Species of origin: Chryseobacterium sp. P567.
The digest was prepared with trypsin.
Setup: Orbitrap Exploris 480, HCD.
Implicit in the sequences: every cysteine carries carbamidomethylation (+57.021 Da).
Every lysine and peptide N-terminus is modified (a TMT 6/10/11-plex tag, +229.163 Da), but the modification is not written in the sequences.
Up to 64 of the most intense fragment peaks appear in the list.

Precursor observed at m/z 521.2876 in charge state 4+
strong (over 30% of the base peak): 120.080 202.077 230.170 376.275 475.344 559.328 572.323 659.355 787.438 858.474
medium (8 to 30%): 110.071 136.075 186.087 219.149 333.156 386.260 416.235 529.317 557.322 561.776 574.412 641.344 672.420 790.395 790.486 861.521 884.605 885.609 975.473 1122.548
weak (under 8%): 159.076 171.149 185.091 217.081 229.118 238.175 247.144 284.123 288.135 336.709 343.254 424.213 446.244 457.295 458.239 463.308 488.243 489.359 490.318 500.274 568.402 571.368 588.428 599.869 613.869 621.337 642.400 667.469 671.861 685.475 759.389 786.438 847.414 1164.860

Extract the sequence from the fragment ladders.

The neutral mass is 2081.121 Da for the 4+ precursor at m/z 521.2876.

y ions in order from the C-terminus, measured from water plus a proton (19.018):
y1 376.275: +357.257 = K(+229.16)
y2 475.344: +99.069 = V
y3 574.412: +99.068 = V
y5 790.486: +216.074 = a mass that would fit D + T, or E + S
y6 861.521: +71.035 = A
The last y ion falls 1220.61 short of MH+, which corresponds to an unread stretch

Starting from a proton (1.007), the b series reads from the N-terminus:
b1 343.254: +342.247 = L/I with the terminal +229.16
b2 457.295: +114.041 = N
b3 572.323: +115.028 = D
b4 659.355: +87.032 = S
b5 790.395: +131.040 = M
b6 847.414: +57.019 = G
b7 975.473: +128.059 = Q
b8 1122.548: +147.075 = F

Joining the ladders at b 1122.548 and y 861.521: 99.07 = V

Result: LNDSMGQFVA[gap 216.074]VVK, incomplete where a mass is shown. Mass does not tell L from I, so L stands for either.

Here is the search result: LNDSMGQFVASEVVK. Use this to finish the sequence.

216.074 = SE (calculated 216.075)
Peptide mass: 2081.123 Da (calculated).

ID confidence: 99%
Assigned peaks:
120.080 immonium F
159.076 internal AS
186.087 internal GQ
217.081 internal SE
219.149 internal FV-28
229.118 internal EV
230.170 whole tag
238.175 y2^2
247.144 internal FV
333.156 internal GQF
343.254 b1
376.275 y1
457.295 b2
475.344 y2
572.323 b3
574.412 y3
641.344 b4-18
659.355 b4
790.395 b5
790.486 y5
847.414 b6
861.521 y6
975.473 b7
1122.548 b8